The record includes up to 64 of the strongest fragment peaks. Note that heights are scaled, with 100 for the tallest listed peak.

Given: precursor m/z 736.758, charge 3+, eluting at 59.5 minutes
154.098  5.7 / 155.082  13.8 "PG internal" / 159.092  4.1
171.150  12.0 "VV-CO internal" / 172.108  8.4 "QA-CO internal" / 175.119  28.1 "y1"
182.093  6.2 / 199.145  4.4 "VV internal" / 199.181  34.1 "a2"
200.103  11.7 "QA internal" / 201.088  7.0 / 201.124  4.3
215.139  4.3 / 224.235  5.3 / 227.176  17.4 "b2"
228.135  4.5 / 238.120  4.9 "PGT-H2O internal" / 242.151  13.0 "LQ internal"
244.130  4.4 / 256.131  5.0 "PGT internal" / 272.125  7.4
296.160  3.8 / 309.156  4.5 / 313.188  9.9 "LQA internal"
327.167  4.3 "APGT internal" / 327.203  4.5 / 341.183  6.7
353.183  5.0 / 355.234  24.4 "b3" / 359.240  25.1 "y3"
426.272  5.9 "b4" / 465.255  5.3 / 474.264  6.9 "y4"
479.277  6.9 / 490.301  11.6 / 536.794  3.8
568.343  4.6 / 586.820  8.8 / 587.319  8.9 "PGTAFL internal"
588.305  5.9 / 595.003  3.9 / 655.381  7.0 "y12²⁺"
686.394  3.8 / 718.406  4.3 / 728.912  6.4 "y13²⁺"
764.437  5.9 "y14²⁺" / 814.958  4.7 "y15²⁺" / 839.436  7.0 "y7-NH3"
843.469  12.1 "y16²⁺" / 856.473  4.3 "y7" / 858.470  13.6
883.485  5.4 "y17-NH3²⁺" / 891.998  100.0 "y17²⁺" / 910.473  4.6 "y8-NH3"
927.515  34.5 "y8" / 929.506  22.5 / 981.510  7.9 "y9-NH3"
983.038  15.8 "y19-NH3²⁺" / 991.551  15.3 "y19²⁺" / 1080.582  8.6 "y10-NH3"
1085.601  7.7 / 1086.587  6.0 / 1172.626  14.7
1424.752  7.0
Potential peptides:
* LLQAPGTAFLVVAAPERDALR | 99%
Molecular formula: C100H166N28O28
Calculated mass: 2207.2426 Da
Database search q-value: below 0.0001
Protein: ArsA family ATPase (OGH68_20020, A0ABY6IC39)
Protein positions: 262-282
Precursor neutral mass: 2207.252 Da

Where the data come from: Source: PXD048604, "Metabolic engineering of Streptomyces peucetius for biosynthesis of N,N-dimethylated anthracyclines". Sample origin: Streptomyces peucetius subsp. caesius. Biomass lysed in SDS buffer, chloroform-methanol precipitation, RapiGest, DTT/iodoacetamide, trypsin digestion, StageTip C18 desalting; nanoLC (HSS T3 C18) on Q Exactive HF, positive DDA, MaxQuant LFQ. enzyme=trypsin. Instrument and fragmentation method: Q Exactive HF, HCD.